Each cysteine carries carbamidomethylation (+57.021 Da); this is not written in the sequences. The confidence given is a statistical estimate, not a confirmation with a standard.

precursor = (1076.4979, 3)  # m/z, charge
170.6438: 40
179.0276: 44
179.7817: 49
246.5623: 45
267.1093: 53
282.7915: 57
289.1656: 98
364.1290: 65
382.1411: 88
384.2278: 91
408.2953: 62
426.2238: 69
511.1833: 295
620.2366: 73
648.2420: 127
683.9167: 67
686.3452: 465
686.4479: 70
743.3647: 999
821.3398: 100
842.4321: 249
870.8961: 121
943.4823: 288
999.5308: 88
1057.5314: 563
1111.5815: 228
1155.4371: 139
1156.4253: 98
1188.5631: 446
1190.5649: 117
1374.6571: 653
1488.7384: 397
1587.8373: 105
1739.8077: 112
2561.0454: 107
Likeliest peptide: DEHEHTYQDKEEVVLWMNTVGPYHNR with an M+1 precursor [45%]; DEHEHTYQ[+0.9840]DKEEVVLWMNTVGPYHNR [45%]
Fragment ions for the first candidate: 743.3647 [y6], 1374.6571 [y11], 1057.5314 [y9], 686.3452 [y5], 1188.5631 [y10], 511.1833 [b4], 943.4823 [y8], 842.4321 [y7], 1155.4371 [b9], 648.2420 [b5], 289.1656 [y2], 382.1411 [b3], 426.2238 [y3], 364.1290 [b3-H2O], 267.1093 [int(EH)]

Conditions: Sample source (organism): Homo sapiens. Fragmented by HCD.